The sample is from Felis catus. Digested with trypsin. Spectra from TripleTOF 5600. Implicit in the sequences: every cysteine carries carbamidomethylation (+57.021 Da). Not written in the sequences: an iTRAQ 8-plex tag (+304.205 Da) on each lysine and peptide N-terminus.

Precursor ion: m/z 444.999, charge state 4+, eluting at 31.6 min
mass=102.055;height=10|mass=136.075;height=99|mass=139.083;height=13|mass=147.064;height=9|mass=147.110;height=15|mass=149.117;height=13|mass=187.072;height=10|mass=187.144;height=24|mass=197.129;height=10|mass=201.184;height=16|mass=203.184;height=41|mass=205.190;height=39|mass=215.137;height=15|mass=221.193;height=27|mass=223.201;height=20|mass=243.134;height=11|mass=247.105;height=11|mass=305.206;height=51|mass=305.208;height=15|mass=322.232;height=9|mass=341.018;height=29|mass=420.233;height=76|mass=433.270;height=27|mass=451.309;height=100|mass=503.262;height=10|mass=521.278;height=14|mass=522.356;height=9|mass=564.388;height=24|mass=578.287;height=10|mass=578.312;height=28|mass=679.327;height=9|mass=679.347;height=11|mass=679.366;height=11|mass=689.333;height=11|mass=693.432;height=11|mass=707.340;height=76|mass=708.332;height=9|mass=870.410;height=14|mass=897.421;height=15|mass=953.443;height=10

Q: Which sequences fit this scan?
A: DTGEYTLELK - high, 99%

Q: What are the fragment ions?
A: 451.309 [y(1)] | 136.075 [Imm-Y] | 420.233 [b(1)] | 707.340 [b(4)] | 564.388 [y(2)] | 305.208 [whole tag] | 521.278 [b(2)] | 870.410 [b(5)] | 693.432 [y(3)] | 679.347 [a(4)] | 679.366 [y(9)++] | 689.333 [b(4)-H2O] | 953.443 [b(6)-H2O] | 102.055 [Imm-E] | 503.262 [b(2)-H2O]

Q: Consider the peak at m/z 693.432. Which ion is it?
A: What appears at m/z 693.432 is y(3), namely the last 3 residues (ELK), charge 1+.